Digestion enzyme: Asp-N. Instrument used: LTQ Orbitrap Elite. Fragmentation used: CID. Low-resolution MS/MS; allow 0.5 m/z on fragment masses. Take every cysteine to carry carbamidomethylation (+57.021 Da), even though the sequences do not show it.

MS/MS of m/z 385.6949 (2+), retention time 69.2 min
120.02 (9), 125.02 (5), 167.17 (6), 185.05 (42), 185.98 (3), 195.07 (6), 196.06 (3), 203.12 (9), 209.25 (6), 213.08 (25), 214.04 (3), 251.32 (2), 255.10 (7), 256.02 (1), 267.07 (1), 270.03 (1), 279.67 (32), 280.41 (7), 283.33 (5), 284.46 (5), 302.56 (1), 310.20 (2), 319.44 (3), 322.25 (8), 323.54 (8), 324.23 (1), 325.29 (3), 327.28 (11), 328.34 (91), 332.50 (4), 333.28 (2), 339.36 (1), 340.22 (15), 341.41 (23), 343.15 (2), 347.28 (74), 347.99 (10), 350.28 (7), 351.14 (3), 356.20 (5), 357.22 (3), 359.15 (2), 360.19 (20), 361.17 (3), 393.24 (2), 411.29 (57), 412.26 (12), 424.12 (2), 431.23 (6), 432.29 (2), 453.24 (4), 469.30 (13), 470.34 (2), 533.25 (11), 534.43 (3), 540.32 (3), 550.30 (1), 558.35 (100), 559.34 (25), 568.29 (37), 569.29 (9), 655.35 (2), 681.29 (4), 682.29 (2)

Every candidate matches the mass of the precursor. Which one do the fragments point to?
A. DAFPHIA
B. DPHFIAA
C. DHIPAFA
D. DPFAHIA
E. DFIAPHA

D fits best. The b and y ions that match come to 9 for A, 8 for B, 5 for C, 14 for D and 6 for E.

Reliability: near certain, 99%
Fragment assignments: 120.02 [F immonium] | 185.05 [a2] | 195.07 [b2-18] | 203.12 [y2] | 213.08 [b2] | 279.67 [y5^2+] | 322.25 [y3-18] | 328.34 [y6^2+] | 340.22 [y3] | 341.41 [b6^2+] | 360.19 [b3] | 361.17 [b3 isotope] | 411.29 [y4] | 412.26 [y4 isotope] | 431.23 [b4] | 432.29 [b4 isotope] | 550.30 [b5-18] | 558.35 [y5] | 559.34 [y5 isotope] | 568.29 [b5] | 569.29 [b5 isotope] | 655.35 [y6] | 681.29 [b6] | 682.29 [b6 isotope]